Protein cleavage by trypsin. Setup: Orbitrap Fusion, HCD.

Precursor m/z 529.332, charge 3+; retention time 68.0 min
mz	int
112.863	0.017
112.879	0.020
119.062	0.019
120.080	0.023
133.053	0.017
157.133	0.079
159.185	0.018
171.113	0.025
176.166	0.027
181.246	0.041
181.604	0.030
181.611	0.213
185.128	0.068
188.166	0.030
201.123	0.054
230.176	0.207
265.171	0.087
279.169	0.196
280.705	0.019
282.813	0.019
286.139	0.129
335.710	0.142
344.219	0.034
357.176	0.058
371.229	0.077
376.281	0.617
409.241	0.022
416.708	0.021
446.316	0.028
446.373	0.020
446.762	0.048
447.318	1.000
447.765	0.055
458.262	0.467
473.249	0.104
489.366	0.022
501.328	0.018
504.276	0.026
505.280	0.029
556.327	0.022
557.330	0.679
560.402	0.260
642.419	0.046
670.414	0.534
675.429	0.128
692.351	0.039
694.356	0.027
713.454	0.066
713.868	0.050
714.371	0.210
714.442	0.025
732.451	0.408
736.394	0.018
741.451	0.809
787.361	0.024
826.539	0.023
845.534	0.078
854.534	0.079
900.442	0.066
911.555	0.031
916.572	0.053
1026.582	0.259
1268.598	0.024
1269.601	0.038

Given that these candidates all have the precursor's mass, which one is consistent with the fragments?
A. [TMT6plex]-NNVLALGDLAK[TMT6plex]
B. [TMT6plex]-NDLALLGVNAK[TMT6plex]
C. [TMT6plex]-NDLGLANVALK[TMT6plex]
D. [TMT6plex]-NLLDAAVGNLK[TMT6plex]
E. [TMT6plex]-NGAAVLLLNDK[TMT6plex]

Pick A, [TMT6plex]-NNVLALGDLAK[TMT6plex]. Series b and y, matched ions: 16 for A, 3 for B, 6 for C, 3 for D and 2 for E.

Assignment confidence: confident, 99%
Fragment ions:
447.318	y2
741.451	b5
557.330	b3
376.281	y1
670.414	b4
458.262	b2
732.451	y5
560.402	y3
1026.582	b8
675.429	y4
854.534	b6
157.133	LA-CO internal
845.534	y6
185.128	LA internal
713.454	a5
916.572	y7
642.419	a4
344.219	b1
911.555	b7
714.442	y5-H2O
171.113	LG internal
826.539	a6
280.705	y3++